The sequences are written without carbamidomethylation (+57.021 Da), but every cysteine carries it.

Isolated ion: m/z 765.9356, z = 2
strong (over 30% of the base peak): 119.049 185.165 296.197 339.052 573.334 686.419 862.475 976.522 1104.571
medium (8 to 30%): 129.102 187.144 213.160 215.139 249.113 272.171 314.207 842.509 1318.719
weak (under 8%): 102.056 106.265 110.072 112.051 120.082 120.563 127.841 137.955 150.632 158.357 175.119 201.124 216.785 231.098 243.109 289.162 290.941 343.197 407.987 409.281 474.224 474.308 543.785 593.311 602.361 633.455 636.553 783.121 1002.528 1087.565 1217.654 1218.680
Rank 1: IVTIQNPYSLLNR (near certain)
Modifications: none
Elemental formula: C69H115N19O20
Share of listed intensity explained: 55%
Cleavages seen: 8 of 12
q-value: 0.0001
Protein match: Protein tas (tas, P0A9T4)
Protein positions: 201-213
Observed mass: 1529.857 Da
Annotated peaks: y1+ = 175.119 | y2+ = 289.162 | y5+ = 602.361 | y7+ = 862.475 | y8+ = 976.522 | y9+ = 1104.571 | y10+ = 1217.654 | y11+ = 1318.719 | b2+ = 213.160 | b3+ = 314.207 | y9-H2O++ = 543.785 | b3-H2O+ = 296.197 | b4-H2O+ = 409.281 | a2+ = 185.165 | int(TI-CO) = 187.144 | int(VT) = 201.124 | int(TI) = 215.139 | int(QN) = 243.109 | int(TIQ) = 343.197

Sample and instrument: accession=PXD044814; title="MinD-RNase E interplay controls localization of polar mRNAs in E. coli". The sample comes from Escherichia coli. Experimental condition: strain: chi1488 (minicell-producing); material: minicells (cell poles); extract: anti-GFP pull-down of MS2-GFP-bound RNA, on-bead tryptic digest. The protease used was trypsin. MS/MS acquired on Q Exactive Plus. Fragment m/z values are singly charged equivalents where a charge could be assigned, and as recorded otherwise.